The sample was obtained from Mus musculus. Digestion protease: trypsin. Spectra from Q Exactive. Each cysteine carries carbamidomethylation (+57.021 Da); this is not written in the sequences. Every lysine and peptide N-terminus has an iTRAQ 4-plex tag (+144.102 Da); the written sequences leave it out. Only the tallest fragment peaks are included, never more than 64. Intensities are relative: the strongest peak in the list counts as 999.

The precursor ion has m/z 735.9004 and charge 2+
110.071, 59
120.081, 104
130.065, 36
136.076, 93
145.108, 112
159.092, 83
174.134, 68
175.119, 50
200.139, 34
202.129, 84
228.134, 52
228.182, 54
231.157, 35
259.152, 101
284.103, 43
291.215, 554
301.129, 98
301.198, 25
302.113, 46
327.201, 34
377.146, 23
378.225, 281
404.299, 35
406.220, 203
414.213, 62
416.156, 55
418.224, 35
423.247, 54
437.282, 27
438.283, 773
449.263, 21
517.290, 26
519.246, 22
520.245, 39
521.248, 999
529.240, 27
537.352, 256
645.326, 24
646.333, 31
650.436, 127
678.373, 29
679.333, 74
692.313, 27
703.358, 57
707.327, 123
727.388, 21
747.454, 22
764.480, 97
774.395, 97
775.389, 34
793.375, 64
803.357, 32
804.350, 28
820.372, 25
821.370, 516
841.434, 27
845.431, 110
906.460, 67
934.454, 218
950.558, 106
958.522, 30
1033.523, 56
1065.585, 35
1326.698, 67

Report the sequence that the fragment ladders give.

Charge 2+ and m/z 735.9004 put the neutral mass of the precursor at 1469.786 Da.

y-ion series, C-terminus onward, starting at 19.018 (water plus a proton):
y1 291.215: +272.197 = K(+144.10)
y2 438.283: +147.068 = F
y3 537.352: +99.069 = V
y4 650.436: +113.084 = L/I
y5 764.480: +114.044 = N
y6 950.558: +186.078 = W
y7 1065.585: +115.027 = D
Subtract the last y ion from the whole peptide (MH+): 405.21 = a gap that could be F + N, after taking off the terminal +144.10

b ions in order from the N-terminus, measured from a proton (1.007):
b1 202.129: +201.122 = G with the terminal +144.10
b2 259.152: +57.023 = G
b3 406.220: +147.068 = F
b4 521.248: +115.028 = D
b5 707.327: +186.079 = W
b6 821.370: +114.043 = N
b7 934.454: +113.084 = L/I
b8 1033.523: +99.069 = V
(MH+ - H2O) less the final b ion: 419.26 = a gap that could be F + K(+144.10)

Sequence matched: GGFDWNLVFK (theoretical mass 1469.791 Da). The masses do not tell L from I, so that choice is not read from the ladders.

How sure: 0.99
Marked peaks: 120.081 F immonium; 145.108 intact tag; 159.092 W immonium; 174.134 a1; 200.139 internal-NL-CO; 202.129 b1; 228.134 internal-NL; 231.157 a2; 259.152 b2; 291.215 y1; 301.129 internal-WN; 302.113 internal-DW; 327.201 internal-NLV; 378.225 a3; 406.220 b3; 414.213 internal-WNL; 416.156 internal-DWN; 438.283 y2; 521.248 b4; 529.240 internal-DWNL; 537.352 y3; 650.436 y4; 679.333 a5; 707.327 b5; 727.388 parent-NH3^2+; 747.454 y5-NH3; 764.480 y5; 793.375 a6; 803.357 b6-H2O; 804.350 b6-NH3; 821.370 b6; 906.460 a7; 934.454 b7; 950.558 y6; 1033.523 b8; 1065.585 y7